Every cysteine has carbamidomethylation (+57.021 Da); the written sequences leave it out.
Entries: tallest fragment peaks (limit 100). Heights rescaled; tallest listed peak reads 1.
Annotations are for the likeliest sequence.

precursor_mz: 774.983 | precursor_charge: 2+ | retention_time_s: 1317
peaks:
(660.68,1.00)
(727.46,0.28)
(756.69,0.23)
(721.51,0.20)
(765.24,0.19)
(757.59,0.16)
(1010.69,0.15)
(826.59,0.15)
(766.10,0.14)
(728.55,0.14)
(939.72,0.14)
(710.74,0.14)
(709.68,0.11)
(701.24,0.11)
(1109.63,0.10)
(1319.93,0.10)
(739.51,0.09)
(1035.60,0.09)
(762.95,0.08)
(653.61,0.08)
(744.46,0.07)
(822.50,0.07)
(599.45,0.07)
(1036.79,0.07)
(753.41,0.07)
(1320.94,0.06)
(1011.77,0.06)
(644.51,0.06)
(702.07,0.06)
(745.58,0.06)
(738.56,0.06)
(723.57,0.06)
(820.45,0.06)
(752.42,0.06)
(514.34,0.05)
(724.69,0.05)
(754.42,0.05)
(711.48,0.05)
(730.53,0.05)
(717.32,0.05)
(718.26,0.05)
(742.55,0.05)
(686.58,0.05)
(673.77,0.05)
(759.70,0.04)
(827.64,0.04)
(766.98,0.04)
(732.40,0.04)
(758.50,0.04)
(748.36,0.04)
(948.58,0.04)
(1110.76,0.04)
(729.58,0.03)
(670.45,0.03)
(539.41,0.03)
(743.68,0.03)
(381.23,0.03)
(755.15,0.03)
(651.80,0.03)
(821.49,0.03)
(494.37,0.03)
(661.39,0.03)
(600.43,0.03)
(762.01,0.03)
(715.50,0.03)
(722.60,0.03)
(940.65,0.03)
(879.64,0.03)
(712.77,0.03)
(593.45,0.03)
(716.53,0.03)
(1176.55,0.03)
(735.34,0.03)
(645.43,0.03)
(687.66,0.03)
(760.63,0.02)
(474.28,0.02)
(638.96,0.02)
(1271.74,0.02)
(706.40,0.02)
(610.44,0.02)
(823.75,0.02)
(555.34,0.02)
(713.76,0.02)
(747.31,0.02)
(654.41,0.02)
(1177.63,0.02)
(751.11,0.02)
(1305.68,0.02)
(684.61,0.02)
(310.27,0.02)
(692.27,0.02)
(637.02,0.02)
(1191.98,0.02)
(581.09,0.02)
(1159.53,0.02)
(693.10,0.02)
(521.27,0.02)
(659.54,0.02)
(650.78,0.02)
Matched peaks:
310.27 b3-NH3+
514.34 y5+
521.27 b5-H2O+
539.41 b5+
593.45 b6-NH3+
610.44 b6+
660.68 y13++
670.45 y6+
723.57 b7+
727.46 y7+
728.55 y7+ iso1
822.50 b8+
826.59 y8+
827.64 y8+ iso1
879.64 b9+
939.72 y9+
940.65 y9+ iso1
1010.69 y10+
1011.77 y10+ iso1
1035.60 b10+
1036.79 b10+ iso1
1109.63 y11+
1110.76 y11+ iso1
1319.93 y13+
1320.94 y13+ iso1
Peptide: TKPIVAIVGRPNVGK
Match confidence: 99%
Modified residues: none | Intensity explained: 43% | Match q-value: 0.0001 | From protein: GTPase Der (der, P64059) | Position in protein: 2-16 | Protein's organism: Staphylococcus aureus | Order not shown by the fragments: T1-K2, P3-I4, P11-K15

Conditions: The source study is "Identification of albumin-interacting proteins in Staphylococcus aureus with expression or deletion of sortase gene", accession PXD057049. In terms of species, the sample is from Staphylococcus aureus. Sample details: genotype: wild type; treatment: albumin bait; extract: albumin pull-down. The peptides result from digestion with trypsin. Fragmentation was carried out by CID, with LTQ Orbitrap Elite as the instrument. MS2 resolution: low (0.5 m/z tolerance).